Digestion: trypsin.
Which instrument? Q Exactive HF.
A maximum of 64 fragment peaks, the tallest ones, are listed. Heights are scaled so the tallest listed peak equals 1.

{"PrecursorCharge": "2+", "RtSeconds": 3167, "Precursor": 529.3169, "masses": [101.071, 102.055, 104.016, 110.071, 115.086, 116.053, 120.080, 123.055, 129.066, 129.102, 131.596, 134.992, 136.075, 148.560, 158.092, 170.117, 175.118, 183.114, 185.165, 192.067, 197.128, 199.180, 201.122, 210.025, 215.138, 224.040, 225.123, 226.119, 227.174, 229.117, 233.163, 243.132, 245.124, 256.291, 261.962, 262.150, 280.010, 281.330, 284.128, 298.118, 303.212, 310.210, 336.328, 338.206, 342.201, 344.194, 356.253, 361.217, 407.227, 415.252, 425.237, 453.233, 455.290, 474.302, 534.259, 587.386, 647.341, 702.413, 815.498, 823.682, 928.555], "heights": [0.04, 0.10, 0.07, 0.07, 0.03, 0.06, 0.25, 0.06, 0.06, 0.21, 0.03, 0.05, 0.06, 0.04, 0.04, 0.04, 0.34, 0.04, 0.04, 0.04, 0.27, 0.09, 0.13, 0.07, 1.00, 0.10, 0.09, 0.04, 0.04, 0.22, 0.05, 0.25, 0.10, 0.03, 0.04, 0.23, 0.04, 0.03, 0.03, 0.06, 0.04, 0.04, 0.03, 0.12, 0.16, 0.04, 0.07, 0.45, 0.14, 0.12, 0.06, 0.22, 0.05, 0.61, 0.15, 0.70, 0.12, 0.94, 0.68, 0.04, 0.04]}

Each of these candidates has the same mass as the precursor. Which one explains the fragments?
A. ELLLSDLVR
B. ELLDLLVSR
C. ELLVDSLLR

(B)
Matching b and y ions: 4 for A, 8 for B and 5 for C.

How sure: 99%
Peak annotations:
- 102.055: a1
- 158.092: y1-NH3
- 175.118: y1
- 199.180: LL-CO internal
- 201.122: LD-CO internal
- 215.138: a2
- 225.123: b2-H2O
- 227.174: LL internal
- 229.117: LD internal
- 243.132: b2
- 245.124: y2-NH3
- 262.150: y2
- 338.206: b3-H2O
- 342.201: LLD internal
- 344.194: y3-NH3
- 361.217: y3
- 453.233: b4-H2O
- 474.302: y4
- 587.386: y5
- 702.413: y6
- 815.498: y7